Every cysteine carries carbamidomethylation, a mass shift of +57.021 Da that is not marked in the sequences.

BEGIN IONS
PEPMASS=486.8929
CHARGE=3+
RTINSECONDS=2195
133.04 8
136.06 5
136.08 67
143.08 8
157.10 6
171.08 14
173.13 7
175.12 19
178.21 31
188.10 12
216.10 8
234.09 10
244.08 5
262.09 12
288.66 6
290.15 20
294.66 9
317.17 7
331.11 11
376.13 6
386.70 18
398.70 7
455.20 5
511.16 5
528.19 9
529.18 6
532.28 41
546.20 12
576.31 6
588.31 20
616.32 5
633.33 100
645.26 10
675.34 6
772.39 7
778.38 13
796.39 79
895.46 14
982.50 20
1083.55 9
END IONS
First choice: NTCTSVYTK[GG]DR
Probability correct: 99%
Alternative assignments: none found
Modified residues: a diglycine remnant of ubiquitin on K9 | Formula: C58H95N19O23S | Monoisotopic mass: 1457.6569 Da | Error: -0.0 ppm | Share of listed intensity explained: 72% | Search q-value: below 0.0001 | Source protein: DNA-dependent protein kinase catalytic subunit (PRKDC, P78527) | Position in protein: 109-119 | Precursor neutral mass: 1457.657 Da | Order taken from the database: N1-T2
Identified fragments: 133.04 -> imm(C(cam)) | 136.08 -> imm(Y) | 175.12 -> y1+ | 188.10 -> a2+ | 216.10 -> b2+ | 234.09 -> int. TC-CO | 244.08 -> int. TC-H2O | 262.09 -> int. TC | 290.15 -> y2+ | 317.17 -> y4++ | 376.13 -> b3+ | 398.70 -> y5++ | 532.28 -> y3+ | 546.20 -> b5-H2O+ | 633.33 -> y4+ | 645.26 -> b6-H2O+ | 778.38 -> y5-H2O+ | 796.39 -> y5+ | 895.46 -> y6+ | 982.50 -> y7+ | 1083.55 -> y8+

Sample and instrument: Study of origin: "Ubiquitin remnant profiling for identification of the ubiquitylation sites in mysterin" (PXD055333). The sample was obtained from Homo sapiens. Conditions of this sample: strain: HEK293T; material: cells; genotype: mysterin RZ finger mutant (H4509A) overexpression; extract: K-ε-GG ubiquitin remnant peptide enrichment. The proteins had been digested by trypsin. Fragment spectra were generated by HCD and measured on Orbitrap Fusion Lumos.